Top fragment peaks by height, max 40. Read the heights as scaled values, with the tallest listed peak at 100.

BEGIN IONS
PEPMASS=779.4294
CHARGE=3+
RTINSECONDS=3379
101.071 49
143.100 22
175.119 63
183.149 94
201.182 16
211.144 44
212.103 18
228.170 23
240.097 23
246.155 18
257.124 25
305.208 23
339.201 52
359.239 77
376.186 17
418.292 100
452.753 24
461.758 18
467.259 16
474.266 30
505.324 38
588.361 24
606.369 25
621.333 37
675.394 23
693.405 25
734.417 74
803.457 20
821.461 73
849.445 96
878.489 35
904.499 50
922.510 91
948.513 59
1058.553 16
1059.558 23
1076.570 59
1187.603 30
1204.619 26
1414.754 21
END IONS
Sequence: (+304.21)-LSTSQTPLQQVDLFDLAR
Certainty: 99%
PTMs: an iTRAQ 8-plex tag on the N-terminus; Formula: C96[13C]7H170N27[15N]O33; Precursor error: -1.1 ppm; Intensity explained: 87%; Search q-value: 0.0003; Residues whose order the peaks leave open: P7-L8
Matched peaks: 175.119 is y1 | 246.155 is y2 | 359.239 is y3 | 474.266 is y4 | 621.333 is y5 | 734.417 is y6 | 849.445 is y7 | 948.513 is y8 | 1076.570 is y9 | 1204.619 is y10 | 1414.754 is y12 | 418.292 is b1 | 505.324 is b2 | 606.369 is b3 | 693.405 is b4 | 821.461 is b5 | 922.510 is b6 | 1058.553 is y9-18 | 1059.558 is y9-17 | 1187.603 is y10-17 | 588.361 is b3-18 | 675.394 is b4-18 | 803.457 is b5-18 | 904.499 is b6-18 | 183.149 is internal PL-28 | 211.144 is internal PL | 257.124 is internal QQ | 339.201 is internal PLQ | 376.186 is internal DLF | 467.259 is internal PLQQ | 101.071 is imm(Q)

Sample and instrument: Proteolysis was carried out with trypsin. The mass spectrometer used for acquisition was Q Exactive.